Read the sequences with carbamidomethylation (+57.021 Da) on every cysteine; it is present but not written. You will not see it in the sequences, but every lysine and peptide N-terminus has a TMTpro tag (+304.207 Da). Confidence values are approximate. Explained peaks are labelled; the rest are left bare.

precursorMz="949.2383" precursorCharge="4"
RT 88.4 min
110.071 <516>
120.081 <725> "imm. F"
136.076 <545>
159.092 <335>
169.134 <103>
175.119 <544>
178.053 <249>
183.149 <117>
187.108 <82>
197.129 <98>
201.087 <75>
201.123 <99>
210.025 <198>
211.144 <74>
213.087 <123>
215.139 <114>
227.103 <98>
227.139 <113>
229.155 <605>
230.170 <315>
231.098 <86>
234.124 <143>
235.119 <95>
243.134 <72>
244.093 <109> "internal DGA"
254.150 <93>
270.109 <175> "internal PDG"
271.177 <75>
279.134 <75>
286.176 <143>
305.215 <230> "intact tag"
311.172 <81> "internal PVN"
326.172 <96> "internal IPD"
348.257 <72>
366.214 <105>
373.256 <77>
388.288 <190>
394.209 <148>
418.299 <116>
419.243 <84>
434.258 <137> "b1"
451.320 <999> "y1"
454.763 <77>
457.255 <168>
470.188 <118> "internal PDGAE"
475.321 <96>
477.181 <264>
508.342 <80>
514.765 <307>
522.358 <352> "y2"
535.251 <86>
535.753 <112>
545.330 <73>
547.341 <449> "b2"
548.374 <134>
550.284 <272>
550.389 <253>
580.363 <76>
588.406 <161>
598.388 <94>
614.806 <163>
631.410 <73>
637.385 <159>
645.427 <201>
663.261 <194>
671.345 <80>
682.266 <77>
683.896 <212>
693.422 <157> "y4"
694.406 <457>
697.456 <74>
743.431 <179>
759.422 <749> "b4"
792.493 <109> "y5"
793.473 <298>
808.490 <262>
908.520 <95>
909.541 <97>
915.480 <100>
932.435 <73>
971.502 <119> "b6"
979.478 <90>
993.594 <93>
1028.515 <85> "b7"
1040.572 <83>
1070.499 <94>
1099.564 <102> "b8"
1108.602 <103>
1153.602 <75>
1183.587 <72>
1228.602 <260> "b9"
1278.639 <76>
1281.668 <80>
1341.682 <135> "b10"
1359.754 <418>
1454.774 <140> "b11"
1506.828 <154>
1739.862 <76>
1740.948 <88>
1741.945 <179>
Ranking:
1. EIPDPDGAELLCCTFQPVNNNLTVVGNAK (confidence 90%)
Calculated mass: 3792.9312 Da | Precursor error: -1.9 ppm | Bonds covered: 13 of 28 | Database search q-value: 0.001 | Protein: WD repeat-containing protein 13 (Wdr13, Q91V09) | Order taken from the database: P3-D4, P5-D6, C12-V24, G26-N27

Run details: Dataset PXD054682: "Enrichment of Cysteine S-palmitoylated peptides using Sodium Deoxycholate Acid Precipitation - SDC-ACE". Species in the dataset: Acyrthosiphon pisum and Mus musculus. Experimental condition: material: tissue membrane protein fraction (pooled TMT mix of six tissues); tmt channels: kidney, heart, brain, liver, brown adipose tissue, white adipose tissue (2 replicates each), tissue mixture; extract: SDC-ACE enriched de-palmitoylated peptides; method: TMTpro labelling, high pH RP fractionation, Orbitrap Exploris 480, HCD; fraction: high pH fraction 05. Digestion: trypsin. Fragmentation mode: HCD.